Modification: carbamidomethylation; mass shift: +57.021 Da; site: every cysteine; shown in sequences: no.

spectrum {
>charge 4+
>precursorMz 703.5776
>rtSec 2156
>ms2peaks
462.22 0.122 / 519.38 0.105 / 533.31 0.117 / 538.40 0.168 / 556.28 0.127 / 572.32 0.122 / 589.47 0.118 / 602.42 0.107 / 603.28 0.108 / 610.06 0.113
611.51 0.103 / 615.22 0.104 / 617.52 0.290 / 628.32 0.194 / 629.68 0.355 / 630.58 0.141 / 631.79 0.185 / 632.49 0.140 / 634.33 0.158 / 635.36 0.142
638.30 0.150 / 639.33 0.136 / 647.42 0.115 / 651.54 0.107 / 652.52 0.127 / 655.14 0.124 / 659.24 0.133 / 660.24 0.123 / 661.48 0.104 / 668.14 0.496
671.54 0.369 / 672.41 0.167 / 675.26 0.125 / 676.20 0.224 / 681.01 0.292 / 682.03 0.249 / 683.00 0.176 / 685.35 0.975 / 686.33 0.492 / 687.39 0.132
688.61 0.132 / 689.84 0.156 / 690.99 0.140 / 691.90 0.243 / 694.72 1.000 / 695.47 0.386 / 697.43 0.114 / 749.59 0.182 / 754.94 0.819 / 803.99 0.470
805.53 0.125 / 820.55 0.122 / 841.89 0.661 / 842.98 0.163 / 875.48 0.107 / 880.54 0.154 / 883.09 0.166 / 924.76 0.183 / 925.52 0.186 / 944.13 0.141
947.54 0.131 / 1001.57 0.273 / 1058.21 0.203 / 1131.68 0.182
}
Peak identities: 754.94 = b13 2+ or y21 3+; 841.89 = y23 3+; 668.14 = y19 3+; 629.68 = y18 3+; 681.01 = y13 2+; 1001.57 = y19 2+; 1058.21 = y20 2+; 925.52 = b7; 749.59 = y14 2+; 1131.68 = y21 2+; 634.33 = y6; 944.13 = y18 2+; 652.52 = y12 2+; 820.55 = y16 2+; 697.43 = b5; 519.38 = y5
Suggested sequence: CQNFFIDSCAAHGPPTFVKDSAVDK
Reliability: 0.99
Mods: only the fixed ones
Mass error: +0.7 ppm
Explained intensity: 31%
Cleavages seen: 11 of 24
Observed mass: 2810.281 Da
Residues the ladder does not order: C1-Q2, N3-F4, S8-C9, P14-K19, S21-K25

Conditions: Synthetic tryptic peptide pools, 1 h LC gradient, Orbitrap Fusion Lumos, DDA with HCD, ion trap CID, ETD fragmentation methods. Conditions of this sample: run type: standard; material: synthetic tryptic peptide pool. Fragmented by CID. The fragment scans are low resolution (about ±0.5 m/z). Source: synthetic peptides.